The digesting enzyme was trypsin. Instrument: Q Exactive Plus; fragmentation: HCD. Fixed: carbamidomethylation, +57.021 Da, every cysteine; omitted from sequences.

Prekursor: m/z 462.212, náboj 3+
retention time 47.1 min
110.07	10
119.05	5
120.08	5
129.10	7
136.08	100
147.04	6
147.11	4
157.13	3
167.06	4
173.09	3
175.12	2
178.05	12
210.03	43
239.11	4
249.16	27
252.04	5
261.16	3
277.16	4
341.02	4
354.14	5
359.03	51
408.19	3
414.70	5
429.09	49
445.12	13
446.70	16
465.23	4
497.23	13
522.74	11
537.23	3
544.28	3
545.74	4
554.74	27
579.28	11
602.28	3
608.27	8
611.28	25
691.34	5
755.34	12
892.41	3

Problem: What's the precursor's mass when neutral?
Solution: 1383.614 Da, where the mass equals 3 times (m/z − 1.00728).

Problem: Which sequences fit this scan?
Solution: YLDTHFAEM(ox)GGK - 99%

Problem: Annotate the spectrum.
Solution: {"110.07": "imm(H)", "120.08": "imm(F)", "129.10": "y1-H2O", "136.08": "imm(Y)", "147.11": "y1", "239.11": "int. TH", "249.16": "a2", "261.16": "y3", "277.16": "b2", "354.14": "int. DTH", "408.19": "y4", "414.70": "y8-CH4SO++", "446.70": "y8++", "465.23": "y9-CH4SO++", "497.23": "y9++", "522.74": "y10-CH4SO++", "537.23": "y5", "544.28": "y6-CH4SO", "545.74": "y10-H2O++", "554.74": "y10++", "579.28": "y11-CH4SO++", "602.28": "y11-H2O++", "608.27": "y6", "611.28": "y11++", "691.34": "y7-CH4SO", "755.34": "y7", "892.41": "y8"}

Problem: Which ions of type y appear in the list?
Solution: y1, y3, y4, y5, y6, y7, y8, y9, y10 and y11.